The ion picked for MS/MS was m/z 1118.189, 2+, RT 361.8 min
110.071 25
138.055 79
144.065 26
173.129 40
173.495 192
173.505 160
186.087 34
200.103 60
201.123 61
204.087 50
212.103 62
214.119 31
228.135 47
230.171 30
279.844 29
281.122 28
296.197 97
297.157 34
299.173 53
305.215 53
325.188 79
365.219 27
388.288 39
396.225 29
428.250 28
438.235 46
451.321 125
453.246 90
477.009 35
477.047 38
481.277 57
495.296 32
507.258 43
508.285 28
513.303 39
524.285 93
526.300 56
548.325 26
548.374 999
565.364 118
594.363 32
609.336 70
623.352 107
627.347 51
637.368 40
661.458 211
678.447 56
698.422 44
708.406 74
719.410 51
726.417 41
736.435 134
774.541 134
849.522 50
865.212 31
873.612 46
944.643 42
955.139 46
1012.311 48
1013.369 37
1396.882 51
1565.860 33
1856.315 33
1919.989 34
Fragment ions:
- a_2, 173.129
- int QG, 186.087
- int AQ, 200.103
- b_2, 201.123
- int PN, 212.103
- int GGV, 214.119
- int NI, 228.135
- b_3-H2O, 296.197
- int QAV, 299.173
- intact tag, 305.215
- int LPN, 325.188
- y_1, 451.321
- int PNIQ, 453.246
- b_5-H2O, 495.296
- b_5, 513.303
- int PNIQA, 524.285
- y_2, 548.374
- b_7-H2O, 609.336
- int PNIQAV, 623.352
- b_7, 627.347
- y_3, 661.458
- a_8, 698.422
- b_8-H2O, 708.406
- b_8, 726.417
- y_4, 774.541
- y_5, 873.612
- y_6, 944.643
- y_10, 1396.882
Best match: VTIAQGGVLPNIQAVLLPK[TMTpro]
Certainty: 0.99
Calculated monoisotopic mass: 2234.3687 Da | Intensity explained: 61% | Bond coverage: 11 of 18 | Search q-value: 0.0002 | Observed mass: 2234.363 Da

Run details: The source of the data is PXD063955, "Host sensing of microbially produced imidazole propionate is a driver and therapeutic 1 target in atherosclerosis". Sample: Mus musculus. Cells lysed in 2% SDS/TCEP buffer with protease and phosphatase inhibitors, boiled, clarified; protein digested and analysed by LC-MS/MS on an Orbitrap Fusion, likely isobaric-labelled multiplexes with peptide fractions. The protease here was trypsin. Fragmentation: HCD; instrument: Orbitrap Fusion.